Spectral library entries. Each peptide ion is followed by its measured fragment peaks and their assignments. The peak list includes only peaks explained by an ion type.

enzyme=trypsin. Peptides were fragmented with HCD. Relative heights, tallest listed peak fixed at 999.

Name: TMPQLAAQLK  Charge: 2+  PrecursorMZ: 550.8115
84.045 280 imm. Q-17
84.082 313 imm. K-17
86.097 999 imm. L/I
101.072 281 imm. Q
104.053 127 imm. M
129.103 326 y1-18
130.087 266 y1-17
147.113 462 y1
205.101 740 a2
233.093 410 b2
260.196 105 y2
339.204 158 internal-PQL
410.243 98 internal-PQLA
426.254 192 y8-17(2+)
434.767 647 y8(2+)
459.293 141 y4
530.330 246 y5
609.340 87 internal-PQLAAQ
643.415 555 y6
754.448 129 y7-17
771.475 203 y7
868.527 405 y8
ID confidence: 99%